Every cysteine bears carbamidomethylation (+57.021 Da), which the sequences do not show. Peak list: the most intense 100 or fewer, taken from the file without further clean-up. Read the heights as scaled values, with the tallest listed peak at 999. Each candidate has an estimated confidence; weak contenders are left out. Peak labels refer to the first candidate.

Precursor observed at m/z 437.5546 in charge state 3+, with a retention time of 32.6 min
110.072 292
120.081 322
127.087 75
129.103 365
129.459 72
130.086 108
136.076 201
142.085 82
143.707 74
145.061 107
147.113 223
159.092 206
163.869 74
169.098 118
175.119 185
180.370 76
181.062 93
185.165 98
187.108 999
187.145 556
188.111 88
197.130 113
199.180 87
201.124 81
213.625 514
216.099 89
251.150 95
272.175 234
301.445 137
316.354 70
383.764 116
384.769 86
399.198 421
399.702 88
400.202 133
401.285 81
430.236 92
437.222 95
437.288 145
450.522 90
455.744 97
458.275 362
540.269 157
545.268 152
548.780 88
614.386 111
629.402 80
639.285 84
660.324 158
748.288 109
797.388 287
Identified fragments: 110.07 imm(H), 159.09 imm(W), 175.12 y_1, 187.11 a_2, 188.11 a_2 isotope, 399.20 y_7++, 399.70 y_7++ isotope, 455.74 y_8++, 458.28 y_4, 540.27 y_9-NH3++, 548.78 y_9++, 660.32 y_6, 797.39 y_7
Sequence: DVWIHSDPVSR
Conf.: very high
Mods: none
Formula: C58H87N17O18
Calculated monoisotopic mass: 1309.6415 Da
Mass error: +0.4 ppm
Intensity explained: 39%
Cleavages seen: 6 of 10
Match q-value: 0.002
Organism: Danio rerio
Neutral mass: 1309.642 Da

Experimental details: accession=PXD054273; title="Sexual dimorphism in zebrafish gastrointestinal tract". Organism: Danio rerio. For digestion, trypsin was used. MS2 spectra: HCD, acquired on Q Exactive HF.